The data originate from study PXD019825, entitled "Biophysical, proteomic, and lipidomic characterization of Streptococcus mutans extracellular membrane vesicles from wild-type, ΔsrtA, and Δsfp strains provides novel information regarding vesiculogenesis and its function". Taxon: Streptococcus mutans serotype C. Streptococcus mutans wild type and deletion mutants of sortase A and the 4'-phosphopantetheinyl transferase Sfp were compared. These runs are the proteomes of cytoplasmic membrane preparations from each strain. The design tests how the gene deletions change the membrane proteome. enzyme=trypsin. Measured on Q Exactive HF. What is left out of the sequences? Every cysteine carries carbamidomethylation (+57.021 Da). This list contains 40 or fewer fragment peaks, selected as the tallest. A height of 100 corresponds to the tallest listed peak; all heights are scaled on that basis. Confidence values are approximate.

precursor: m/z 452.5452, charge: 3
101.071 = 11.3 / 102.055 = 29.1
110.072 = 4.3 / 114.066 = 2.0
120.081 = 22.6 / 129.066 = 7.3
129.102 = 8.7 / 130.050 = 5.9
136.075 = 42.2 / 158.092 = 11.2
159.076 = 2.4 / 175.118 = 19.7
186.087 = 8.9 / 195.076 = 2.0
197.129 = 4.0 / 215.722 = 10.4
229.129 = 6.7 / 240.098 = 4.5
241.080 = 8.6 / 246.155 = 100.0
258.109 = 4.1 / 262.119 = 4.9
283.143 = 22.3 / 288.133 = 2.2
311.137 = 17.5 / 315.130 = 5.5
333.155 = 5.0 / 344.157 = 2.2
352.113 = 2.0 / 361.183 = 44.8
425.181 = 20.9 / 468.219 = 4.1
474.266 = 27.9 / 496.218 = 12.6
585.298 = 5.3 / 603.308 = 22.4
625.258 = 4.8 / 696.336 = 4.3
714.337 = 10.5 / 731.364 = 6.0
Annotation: imm(Q) = 101.071, imm(E) = 102.055, imm(F) = 120.081, imm(Y) = 136.075, y1-NH3 = 158.092, y1 = 175.118, int(NA) = 186.087, y2-NH3 = 229.129, int(EQ-H2O) = 240.098, y2 = 246.155, int(EQ) = 258.109, int(FN) = 262.119, a2 = 283.143, b2 = 311.137, int(NAE) = 315.130, int(FNA) = 333.155, y3-NH3 = 344.157, y3 = 361.183, b3 = 425.181, a4 = 468.219, y4 = 474.266, b4 = 496.218, y5-H2O = 585.298, y5 = 603.308, b5 = 625.258, y6-NH3 = 714.337, y6 = 731.364
Rank 1: YFNAEQELDAR (very high, 99%)
Chemical formula: C59H86N16O21; Mass error: -1.2 ppm; Share of listed intensity explained: 88%; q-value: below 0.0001; Protein's organism: Streptococcus mutans; Precursor neutral mass: 1354.614 Da; Residues the ladder does not order: Y1-F2